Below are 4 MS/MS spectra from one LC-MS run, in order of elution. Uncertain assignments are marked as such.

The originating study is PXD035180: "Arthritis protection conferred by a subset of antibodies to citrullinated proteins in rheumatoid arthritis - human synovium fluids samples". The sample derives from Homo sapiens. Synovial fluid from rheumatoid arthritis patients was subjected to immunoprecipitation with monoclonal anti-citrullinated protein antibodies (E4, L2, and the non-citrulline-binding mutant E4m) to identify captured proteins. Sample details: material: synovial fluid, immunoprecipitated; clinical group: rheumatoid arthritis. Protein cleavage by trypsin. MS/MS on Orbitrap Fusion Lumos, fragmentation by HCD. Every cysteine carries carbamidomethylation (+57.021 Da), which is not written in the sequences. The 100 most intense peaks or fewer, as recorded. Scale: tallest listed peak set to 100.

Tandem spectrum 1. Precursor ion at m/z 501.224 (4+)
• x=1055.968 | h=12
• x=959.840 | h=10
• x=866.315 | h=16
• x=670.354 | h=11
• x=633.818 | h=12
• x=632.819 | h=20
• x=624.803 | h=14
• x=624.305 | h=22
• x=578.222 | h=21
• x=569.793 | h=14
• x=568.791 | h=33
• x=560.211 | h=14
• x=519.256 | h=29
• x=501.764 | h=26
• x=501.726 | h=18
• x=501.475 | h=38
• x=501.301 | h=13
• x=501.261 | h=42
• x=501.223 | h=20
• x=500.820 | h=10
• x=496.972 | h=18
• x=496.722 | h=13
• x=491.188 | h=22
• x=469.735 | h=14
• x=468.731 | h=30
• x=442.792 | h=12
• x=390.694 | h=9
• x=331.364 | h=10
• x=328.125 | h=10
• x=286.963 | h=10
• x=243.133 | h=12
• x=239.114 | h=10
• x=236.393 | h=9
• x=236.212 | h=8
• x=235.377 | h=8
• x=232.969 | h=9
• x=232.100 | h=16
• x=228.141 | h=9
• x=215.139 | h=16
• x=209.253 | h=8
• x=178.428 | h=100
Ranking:
* H[Oxidation]SSYSCQVTHEGHTVEK | 70%
Peak labels: 239.114 = internal TH, 328.125 = b3, 468.731 = y8 2+, 491.188 = b4, 496.722 = prec-H2O 4+, 496.972 = prec-NH3 4+, 501.223 = prec 4+, 501.475 = prec 4+ isotope, 501.726 = prec 4+ 2nd isotope, 519.256 = y9 2+, 560.211 = b5-H2O, 568.791 = y10 2+, 578.222 = b5, 624.305 = y11-NH3 2+, 624.803 = y11-NH3 2+ isotope, 632.819 = y11 2+, 670.354 = y6, 866.315 = b7

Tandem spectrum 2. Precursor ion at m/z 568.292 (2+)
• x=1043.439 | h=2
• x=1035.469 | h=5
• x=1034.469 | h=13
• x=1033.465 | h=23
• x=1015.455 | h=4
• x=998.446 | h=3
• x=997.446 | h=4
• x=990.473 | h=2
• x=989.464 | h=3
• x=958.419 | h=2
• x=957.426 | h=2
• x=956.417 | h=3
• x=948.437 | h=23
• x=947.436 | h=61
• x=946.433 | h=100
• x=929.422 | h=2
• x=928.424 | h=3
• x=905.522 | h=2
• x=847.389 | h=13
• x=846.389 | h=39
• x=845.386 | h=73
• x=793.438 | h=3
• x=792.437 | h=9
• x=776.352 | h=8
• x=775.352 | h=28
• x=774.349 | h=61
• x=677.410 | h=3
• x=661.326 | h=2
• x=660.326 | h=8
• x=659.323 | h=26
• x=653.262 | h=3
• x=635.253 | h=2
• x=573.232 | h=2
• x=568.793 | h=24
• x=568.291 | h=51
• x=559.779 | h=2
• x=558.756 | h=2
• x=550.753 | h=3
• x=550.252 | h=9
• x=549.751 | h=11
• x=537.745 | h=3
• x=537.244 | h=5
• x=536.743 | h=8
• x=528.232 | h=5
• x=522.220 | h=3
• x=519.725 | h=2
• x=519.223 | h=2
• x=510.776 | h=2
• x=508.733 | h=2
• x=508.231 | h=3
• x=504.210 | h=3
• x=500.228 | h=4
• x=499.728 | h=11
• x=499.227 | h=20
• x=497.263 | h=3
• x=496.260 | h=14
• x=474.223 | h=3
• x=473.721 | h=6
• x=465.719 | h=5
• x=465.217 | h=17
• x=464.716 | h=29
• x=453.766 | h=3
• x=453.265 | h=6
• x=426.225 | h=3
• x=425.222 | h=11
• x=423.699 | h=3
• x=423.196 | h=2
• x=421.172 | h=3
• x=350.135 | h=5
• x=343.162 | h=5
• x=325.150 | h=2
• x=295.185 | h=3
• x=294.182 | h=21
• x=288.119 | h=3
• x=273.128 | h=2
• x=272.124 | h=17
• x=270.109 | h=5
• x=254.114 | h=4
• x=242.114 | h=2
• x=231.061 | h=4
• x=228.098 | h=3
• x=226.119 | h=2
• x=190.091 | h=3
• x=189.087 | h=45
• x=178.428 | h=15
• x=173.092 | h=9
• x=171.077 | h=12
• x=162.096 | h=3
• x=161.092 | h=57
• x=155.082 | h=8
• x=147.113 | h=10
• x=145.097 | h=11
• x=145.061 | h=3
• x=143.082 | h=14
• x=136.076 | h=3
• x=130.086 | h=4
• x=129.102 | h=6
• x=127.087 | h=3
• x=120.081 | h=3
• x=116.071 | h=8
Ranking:
* DDIDVRFQK | 85%
Molecular formula: C49H78N14O17
Intensity explained: 12%
Taxon: Homo sapiens
Residues the ladder does not order: V5-Q8
Peak labels: 120.081 = imm. F, 129.102 = y1-H2O, 130.086 = y1-NH3, 147.113 = y1, 231.061 = b2, 453.265 = y7 2+, 453.766 = y7 2+ isotope, 510.776 = y8 2+, 559.779 = prec-NH3 2+, 568.291 = prec 2+, 568.793 = prec 2+ isotope, 677.410 = y5, 792.437 = y6, 793.438 = y6 isotope, 905.522 = y7, 989.464 = b8, 990.473 = b8 isotope

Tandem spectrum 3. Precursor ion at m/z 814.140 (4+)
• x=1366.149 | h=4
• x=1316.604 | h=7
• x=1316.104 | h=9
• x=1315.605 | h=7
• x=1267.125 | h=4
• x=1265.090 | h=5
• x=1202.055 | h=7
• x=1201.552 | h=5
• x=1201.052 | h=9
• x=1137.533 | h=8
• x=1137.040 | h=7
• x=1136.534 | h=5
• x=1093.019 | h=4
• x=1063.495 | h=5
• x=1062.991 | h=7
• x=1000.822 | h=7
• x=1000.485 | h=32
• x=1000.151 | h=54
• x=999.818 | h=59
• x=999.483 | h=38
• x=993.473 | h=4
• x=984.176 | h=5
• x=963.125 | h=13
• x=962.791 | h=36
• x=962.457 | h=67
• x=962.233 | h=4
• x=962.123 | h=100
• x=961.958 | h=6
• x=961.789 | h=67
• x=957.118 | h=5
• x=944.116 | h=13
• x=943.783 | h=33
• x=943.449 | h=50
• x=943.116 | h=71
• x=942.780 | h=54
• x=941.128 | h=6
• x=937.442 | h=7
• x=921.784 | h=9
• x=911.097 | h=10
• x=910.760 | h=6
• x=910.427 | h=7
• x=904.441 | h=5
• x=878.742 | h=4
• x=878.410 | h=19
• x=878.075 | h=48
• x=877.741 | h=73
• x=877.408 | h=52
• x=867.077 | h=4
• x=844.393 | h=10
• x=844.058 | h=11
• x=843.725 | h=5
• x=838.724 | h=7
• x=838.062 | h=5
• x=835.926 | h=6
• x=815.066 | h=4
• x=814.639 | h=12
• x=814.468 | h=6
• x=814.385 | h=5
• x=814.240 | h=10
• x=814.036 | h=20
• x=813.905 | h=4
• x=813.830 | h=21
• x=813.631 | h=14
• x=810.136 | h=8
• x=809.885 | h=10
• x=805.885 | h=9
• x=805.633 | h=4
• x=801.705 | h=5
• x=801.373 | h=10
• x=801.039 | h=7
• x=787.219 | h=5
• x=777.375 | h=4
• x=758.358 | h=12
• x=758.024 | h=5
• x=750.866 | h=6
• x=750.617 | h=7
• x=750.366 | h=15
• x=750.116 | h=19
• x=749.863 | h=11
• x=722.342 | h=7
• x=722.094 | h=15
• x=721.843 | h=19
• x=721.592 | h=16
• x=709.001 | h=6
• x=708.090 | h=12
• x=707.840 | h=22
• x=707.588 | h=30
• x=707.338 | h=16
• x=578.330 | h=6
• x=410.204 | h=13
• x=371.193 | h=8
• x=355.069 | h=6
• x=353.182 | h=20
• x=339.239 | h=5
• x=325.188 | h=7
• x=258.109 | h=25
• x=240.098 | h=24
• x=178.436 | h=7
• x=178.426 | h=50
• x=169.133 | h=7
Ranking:
* EQLGPVTQEFW[Oxidation]DNLEKETEGLRQEM[Oxidation]SK | 40%
Peak labels: 240.098 = b2-H2O, 258.109 = b2, 353.182 = b3-H2O, 371.193 = b3, 410.204 = b4-H2O, 709.001 = y17 3+, 721.592 = y24 4+, 721.843 = y24 4+ isotope, 722.094 = y24 4+ 2nd isotope, 722.342 = y24 4+ 3rd isotope, 749.863 = y25 4+, 750.116 = y25 4+ isotope, 750.366 = y25 4+ 2nd isotope, 750.617 = y25 4+ 3rd isotope, 758.024 = y18 3+, 758.358 = y18 3+ isotope, 801.039 = y19 3+, 801.373 = y19 3+ isotope, 801.705 = y19 3+ 2nd isotope, 809.885 = prec-NH3 4+, 810.136 = prec-NH3 4+ isotope, 843.725 = y20 3+, 844.058 = y20 3+ isotope, 844.393 = y20 3+ 2nd isotope, 877.408 = y21 3+, 877.741 = y21 3+ isotope, 878.075 = y21 3+ 2nd isotope, 878.410 = y21 3+ 3rd isotope, 904.441 = y15 2+, 910.427 = y22 3+, 910.760 = y22 3+ isotope, 911.097 = y22 3+ 2nd isotope, 942.780 = y23 3+, 943.116 = y23 3+ isotope, 943.449 = y23 3+ 2nd isotope, 943.783 = y23 3+ 3rd isotope, 961.789 = y24 3+, 961.958 = y16 2+, 962.123 = y24 3+ isotope, 962.457 = y24 3+ 2nd isotope, 962.791 = y24 3+ 3rd isotope, 999.483 = y25 3+, 999.818 = y25 3+ isotope, 1000.151 = y25 3+ 2nd isotope, 1000.485 = y25 3+ 3rd isotope, 1062.991 = y17 2+, 1063.495 = y17 2+ isotope, 1136.534 = y18 2+, 1137.040 = y18 2+ isotope, 1137.533 = y18 2+ 2nd isotope, 1201.052 = y19 2+, 1201.552 = y19 2+ isotope, 1202.055 = y19 2+ 2nd isotope, 1265.090 = y20 2+, 1315.605 = y21 2+, 1316.104 = y21 2+ isotope, 1316.604 = y21 2+ 2nd isotope

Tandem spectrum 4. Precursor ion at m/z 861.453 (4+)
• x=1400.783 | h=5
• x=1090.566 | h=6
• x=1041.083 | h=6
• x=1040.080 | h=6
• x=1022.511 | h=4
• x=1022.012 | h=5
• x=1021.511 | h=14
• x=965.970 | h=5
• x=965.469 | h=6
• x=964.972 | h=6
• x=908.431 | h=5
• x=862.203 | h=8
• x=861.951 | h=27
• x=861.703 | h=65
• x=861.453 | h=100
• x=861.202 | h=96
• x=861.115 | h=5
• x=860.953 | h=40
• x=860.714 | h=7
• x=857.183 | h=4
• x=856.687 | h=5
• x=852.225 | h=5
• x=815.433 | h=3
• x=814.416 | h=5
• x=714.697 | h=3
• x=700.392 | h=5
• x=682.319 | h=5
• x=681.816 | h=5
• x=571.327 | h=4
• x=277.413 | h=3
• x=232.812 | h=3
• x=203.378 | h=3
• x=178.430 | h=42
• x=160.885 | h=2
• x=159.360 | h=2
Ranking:
* FRVVSMDENFHPLNELIPLVYIQDPKGNR picked at isotope +2 | 90%
Molecular formula: C156H242N42O44S
Intensity explained: 75%
Taxon: Homo sapiens
Residues the ladder does not order: F1-H11, P12-E15, P18-V20, Y21-I22, Q23-D24, P25-R29
Peak labels: 571.327 = y5, 681.816 = b11 2+, 682.319 = b11 2+ isotope, 700.392 = y12 2+, 814.416 = y7, 856.687 = prec-NH3 4+, 860.953 = prec 4+, 861.202 = prec 4+ isotope, 861.453 = prec 4+ 2nd isotope, 861.703 = prec 4+ 3rd isotope, 908.431 = b15 2+, 964.972 = b16 2+, 965.469 = b16 2+ isotope, 965.970 = b16 2+ 2nd isotope, 1021.511 = b17 2+, 1022.012 = b17 2+ isotope, 1022.511 = b17 2+ 2nd isotope, 1040.080 = y18 2+, 1090.566 = y9